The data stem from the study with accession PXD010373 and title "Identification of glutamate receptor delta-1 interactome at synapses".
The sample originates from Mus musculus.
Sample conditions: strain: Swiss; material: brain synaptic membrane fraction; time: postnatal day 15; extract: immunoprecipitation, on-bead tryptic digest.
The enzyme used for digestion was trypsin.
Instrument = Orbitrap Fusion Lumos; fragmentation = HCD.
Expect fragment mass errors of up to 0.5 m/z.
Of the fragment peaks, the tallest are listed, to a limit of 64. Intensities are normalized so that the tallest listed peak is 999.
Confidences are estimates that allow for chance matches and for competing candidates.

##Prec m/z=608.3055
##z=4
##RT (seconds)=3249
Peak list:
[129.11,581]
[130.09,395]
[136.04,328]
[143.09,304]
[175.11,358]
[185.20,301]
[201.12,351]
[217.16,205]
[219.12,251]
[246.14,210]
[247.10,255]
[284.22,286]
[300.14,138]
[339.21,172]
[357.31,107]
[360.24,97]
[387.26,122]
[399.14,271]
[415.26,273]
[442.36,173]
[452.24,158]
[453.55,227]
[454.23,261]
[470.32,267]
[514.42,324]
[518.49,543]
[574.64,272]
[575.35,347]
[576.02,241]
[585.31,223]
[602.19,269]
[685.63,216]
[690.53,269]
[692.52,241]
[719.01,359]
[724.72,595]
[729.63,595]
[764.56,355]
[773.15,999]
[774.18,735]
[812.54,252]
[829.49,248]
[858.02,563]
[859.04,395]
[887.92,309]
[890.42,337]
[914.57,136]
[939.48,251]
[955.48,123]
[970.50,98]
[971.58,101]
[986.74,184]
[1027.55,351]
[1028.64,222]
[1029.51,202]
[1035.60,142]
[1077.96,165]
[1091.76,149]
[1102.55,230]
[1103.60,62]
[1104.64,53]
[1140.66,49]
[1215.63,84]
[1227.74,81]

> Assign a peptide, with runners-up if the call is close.
1) MDPASTLGLSTESIHGYSLSHVK - 0.99

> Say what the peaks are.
[(773.15, "y14^2 or b8"), (729.63, "y13^2"), (129.11, "y1-H2O"), (858.02, "y16^2"), (1027.55, "y9"), (890.42, "y8"), (136.04, "imm(Y)"), (514.42, "y9^2"), (415.26, "b4"), (602.19, "b12^2"), (470.32, "y4"), (247.10, "b2"), (219.12, "a2"), (829.49, "y15^2"), (585.31, "b6-H2O"), (1028.64, "y9 13C"), (246.14, "y2"), (452.24, "y4-H2O"), (914.57, "y17^2"), (955.48, "b10-H2O"), (1227.74, "y11"), (1140.66, "y10")]

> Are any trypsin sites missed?
It has none.

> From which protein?
Neuron navigator 1 (Nav1, Q8CH77), residues 1471 to 1493.